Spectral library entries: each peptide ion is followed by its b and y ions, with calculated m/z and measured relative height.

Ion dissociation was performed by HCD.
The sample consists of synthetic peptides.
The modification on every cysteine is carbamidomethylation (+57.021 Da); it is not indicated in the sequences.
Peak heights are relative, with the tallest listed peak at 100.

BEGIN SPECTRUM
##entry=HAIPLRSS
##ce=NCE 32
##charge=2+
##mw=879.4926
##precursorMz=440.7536
│ Ion m/z │ norm. int. │ Ion │
│ 193.082 │ 2 │ y2 │
│ 209.103 │ 92 │ b2 │
│ 280.164 │ 2 │ y5^2 │
│ 322.187 │ 21 │ b3 │
│ 344.716 │ 4 │ b6^2 │
│ 349.183 │ 3 │ y3 │
│ 419.240 │ 1 │ b4 │
│ 462.267 │ 2 │ y4 │
│ 559.320 │ 100 │ y5 │
│ 672.404 │ 73 │ y6 │
│ 743.441 │ 83 │ y7 │
END SPECTRUM

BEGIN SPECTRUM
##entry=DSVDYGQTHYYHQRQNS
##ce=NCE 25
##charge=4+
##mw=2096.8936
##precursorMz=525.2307
│ Ion m/z │ norm. int. │ Ion │
│ 106.050 │ 11 │ y1 │
│ 203.066 │ 21 │ b2 │
│ 302.135 │ 3 │ b3 │
│ 385.189 │ 2 │ y6^2 │
│ 417.162 │ 2 │ b4 │
│ 445.206 │ 2 │ y10^3 │
│ 504.252 │ 4 │ y4 │
│ 506.899 │ 18 │ y12^3 │
│ 548.252 │ 2 │ y8^2 │
│ 561.254 │ 41 │ y13^3 │
│ 599.596 │ 100 │ y14^3 │
│ 616.781 │ 4 │ y9^2 │
│ 626.943 │ 5 │ b15^3 │
│ 632.311 │ 4 │ y5 │
│ 632.619 │ 40 │ y15^3 │
│ 661.630 │ 2 │ y16^3 │
│ 667.305 │ 9 │ y10^2 │
│ 731.335 │ 3 │ y11^2 │
│ 759.845 │ 32 │ y12^2 │
│ 841.377 │ 10 │ y13^2 │
│ 898.890 │ 15 │ y14^2 │
END SPECTRUM

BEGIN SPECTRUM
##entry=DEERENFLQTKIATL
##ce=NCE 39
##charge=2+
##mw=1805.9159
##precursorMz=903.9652
│ Ion m/z │ norm. int. │ Ion │
│ 132.102 │ 7 │ y1 │
│ 233.150 │ 20 │ y2 │
│ 245.077 │ 21 │ b2 │
│ 374.119 │ 9 │ b3 │
│ 460.691 │ 15 │ b7^2 │
│ 517.233 │ 4 │ b8^2 │
│ 530.221 │ 21 │ b4 │
│ 545.366 │ 4 │ y5 │
│ 581.262 │ 2 │ b9^2 │
│ 631.786 │ 2 │ b10^2 │
│ 659.263 │ 13 │ b5 │
│ 752.376 │ 25 │ b12^2 │
│ 773.306 │ 52 │ b6 │
│ 787.894 │ 4 │ b13^2 │
│ 920.374 │ 100 │ b7 │
│ 1033.458 │ 74 │ b8 │
│ 1161.517 │ 63 │ b9 │
│ 1262.565 │ 25 │ b10 │
│ 1390.660 │ 11 │ b11 │
END SPECTRUM

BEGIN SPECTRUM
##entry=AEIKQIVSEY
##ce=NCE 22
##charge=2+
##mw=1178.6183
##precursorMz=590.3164
│ Ion m/z │ norm. int. │ Ion │
│ 182.081 │ 49 │ y1 │
│ 201.087 │ 18 │ b2 │
│ 311.124 │ 20 │ y2 │
│ 314.171 │ 4 │ b3 │
│ 342.208 │ 2 │ b6^2 │
│ 391.742 │ 9 │ b7^2 │
│ 398.156 │ 45 │ y3 │
│ 435.258 │ 8 │ b8^2 │
│ 442.266 │ 3 │ b4 │
│ 490.277 │ 4 │ y8^2 │
│ 497.224 │ 14 │ y4 │
│ 499.779 │ 12 │ b9^2 │
│ 570.325 │ 6 │ b5 │
│ 610.308 │ 2 │ y5 │
│ 683.409 │ 34 │ b6 │
│ 738.367 │ 4 │ y6 │
│ 782.477 │ 100 │ b7 │
│ 866.462 │ 13 │ y7 │
│ 869.509 │ 40 │ b8 │
│ 979.546 │ 19 │ y8 │
│ 998.552 │ 48 │ b9 │
END SPECTRUM

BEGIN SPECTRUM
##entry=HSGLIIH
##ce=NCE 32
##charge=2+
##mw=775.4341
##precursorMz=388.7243
│ Ion m/z │ norm. int. │ Ion │
│ 156.077 │ 100 │ y1 │
│ 225.098 │ 18 │ b2 │
│ 269.161 │ 17 │ y2 │
│ 282.120 │ 8 │ b3 │
│ 382.245 │ 1 │ y3 │
│ 395.204 │ 33 │ b4 │
│ 508.288 │ 21 │ b5 │
│ 552.350 │ 2 │ y5 │
│ 621.372 │ 3 │ b6 │
│ 639.382 │ 5 │ y6 │
END SPECTRUM

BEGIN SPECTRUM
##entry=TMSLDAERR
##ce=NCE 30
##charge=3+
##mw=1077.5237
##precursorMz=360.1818
│ Ion m/z │ norm. int. │ Ion │
│ 166.114 │ 10 │ y2^2 │
│ 175.119 │ 24 │ y1 │
│ 233.095 │ 3 │ b2 │
│ 266.154 │ 37 │ y4^2 │
│ 323.667 │ 7 │ y5^2 │
│ 331.220 │ 6 │ y2 │
│ 380.209 │ 10 │ y6^2 │
│ 423.725 │ 100 │ y7^2 │
│ 460.263 │ 2 │ y3 │
│ 489.245 │ 24 │ y8^2 │
│ 531.300 │ 3 │ y4 │
│ 646.327 │ 4 │ y5 │
END SPECTRUM